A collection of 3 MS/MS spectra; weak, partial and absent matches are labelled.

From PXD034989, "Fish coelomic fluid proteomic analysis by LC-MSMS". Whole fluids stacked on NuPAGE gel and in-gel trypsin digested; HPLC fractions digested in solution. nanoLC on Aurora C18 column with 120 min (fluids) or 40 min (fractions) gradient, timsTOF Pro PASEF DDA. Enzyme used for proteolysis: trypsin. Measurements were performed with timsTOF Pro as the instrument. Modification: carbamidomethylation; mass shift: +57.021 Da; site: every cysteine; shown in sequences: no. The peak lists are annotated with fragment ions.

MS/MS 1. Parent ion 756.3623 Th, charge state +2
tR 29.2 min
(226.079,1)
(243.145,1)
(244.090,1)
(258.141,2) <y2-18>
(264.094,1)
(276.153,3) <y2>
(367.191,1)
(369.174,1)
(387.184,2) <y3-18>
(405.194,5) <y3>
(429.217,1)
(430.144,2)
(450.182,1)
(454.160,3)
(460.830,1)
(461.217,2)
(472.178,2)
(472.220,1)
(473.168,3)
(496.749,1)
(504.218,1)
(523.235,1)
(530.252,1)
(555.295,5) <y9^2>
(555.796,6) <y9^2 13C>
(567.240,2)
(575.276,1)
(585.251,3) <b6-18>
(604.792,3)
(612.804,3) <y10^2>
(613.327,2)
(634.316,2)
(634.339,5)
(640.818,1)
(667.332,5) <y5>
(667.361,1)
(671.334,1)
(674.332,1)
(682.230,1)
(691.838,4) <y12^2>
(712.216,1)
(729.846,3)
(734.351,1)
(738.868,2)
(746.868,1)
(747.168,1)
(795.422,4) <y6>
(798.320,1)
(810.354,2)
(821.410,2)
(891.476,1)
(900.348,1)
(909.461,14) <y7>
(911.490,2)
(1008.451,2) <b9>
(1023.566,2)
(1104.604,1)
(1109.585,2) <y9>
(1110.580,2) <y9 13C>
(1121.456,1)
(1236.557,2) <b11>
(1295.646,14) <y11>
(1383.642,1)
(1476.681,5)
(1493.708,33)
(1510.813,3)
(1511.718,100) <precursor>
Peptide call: ESADSINKYVEEK 99%
Bond coverage: 10 of 12 | Source protein: Thyroxine-binding globulin (LOC116065880, A0A8C9YIC8)

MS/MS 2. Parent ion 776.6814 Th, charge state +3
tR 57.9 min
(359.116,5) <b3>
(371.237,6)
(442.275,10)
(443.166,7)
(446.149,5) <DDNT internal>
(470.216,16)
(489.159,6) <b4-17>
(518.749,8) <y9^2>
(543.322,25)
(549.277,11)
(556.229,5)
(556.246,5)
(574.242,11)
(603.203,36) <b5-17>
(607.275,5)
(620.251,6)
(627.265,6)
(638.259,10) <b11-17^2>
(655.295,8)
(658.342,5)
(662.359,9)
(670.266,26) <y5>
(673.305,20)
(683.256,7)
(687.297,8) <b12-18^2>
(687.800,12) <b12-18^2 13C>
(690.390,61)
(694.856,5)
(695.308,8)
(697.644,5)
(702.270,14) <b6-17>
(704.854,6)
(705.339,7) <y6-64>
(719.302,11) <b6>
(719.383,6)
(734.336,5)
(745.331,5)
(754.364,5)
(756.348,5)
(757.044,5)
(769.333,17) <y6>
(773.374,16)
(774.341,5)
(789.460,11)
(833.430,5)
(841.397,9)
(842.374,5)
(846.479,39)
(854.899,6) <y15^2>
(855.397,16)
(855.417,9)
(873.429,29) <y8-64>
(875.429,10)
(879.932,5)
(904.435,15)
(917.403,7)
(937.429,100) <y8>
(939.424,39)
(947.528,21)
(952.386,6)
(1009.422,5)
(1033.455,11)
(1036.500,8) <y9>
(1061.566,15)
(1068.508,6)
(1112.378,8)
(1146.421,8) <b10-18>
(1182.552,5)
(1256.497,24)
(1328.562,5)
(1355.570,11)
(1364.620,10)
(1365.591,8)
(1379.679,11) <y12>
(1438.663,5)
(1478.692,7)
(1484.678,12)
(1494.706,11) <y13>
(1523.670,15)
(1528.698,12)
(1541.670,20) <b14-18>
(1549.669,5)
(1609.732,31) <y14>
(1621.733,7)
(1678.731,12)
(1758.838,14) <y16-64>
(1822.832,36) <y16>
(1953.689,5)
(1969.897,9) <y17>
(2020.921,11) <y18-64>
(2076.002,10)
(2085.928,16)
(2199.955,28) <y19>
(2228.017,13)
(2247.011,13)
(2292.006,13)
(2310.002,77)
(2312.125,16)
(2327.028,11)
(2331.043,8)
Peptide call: QDDFNVDDNTKVPAVMM[+15.9949]NMK 40%; else QDDFNVDDNTKVPAVM[+15.9949]MNMK 35%; else QDDFNVDDNTKVPAVMMNM[+15.9949]K 25%
Source protein: Thyroxine-binding globulin (LOC116065880, A0A8C9YIC8)

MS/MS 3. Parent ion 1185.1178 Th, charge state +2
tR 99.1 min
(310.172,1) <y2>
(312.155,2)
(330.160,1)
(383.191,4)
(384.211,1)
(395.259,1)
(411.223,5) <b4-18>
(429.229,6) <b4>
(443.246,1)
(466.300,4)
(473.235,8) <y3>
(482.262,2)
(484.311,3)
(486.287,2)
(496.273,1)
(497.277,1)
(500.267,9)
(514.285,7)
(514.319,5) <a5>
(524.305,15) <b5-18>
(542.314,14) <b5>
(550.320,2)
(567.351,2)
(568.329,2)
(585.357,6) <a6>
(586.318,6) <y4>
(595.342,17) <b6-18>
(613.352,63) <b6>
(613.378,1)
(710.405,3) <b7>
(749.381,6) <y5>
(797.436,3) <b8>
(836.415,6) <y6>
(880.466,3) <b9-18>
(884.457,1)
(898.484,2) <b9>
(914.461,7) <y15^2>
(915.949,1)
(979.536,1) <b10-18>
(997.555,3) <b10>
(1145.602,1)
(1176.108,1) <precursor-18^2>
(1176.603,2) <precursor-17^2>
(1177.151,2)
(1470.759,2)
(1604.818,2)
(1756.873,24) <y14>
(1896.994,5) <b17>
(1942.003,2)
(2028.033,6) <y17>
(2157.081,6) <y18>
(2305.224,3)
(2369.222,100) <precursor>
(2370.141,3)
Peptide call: LVESLAPSTVM[+15.9949]YLLSYIYYK 99%
Bond coverage: 14 of 19 | Source protein: Thyroxine-binding globulin (LOC116065880, A0A8C9YIC8)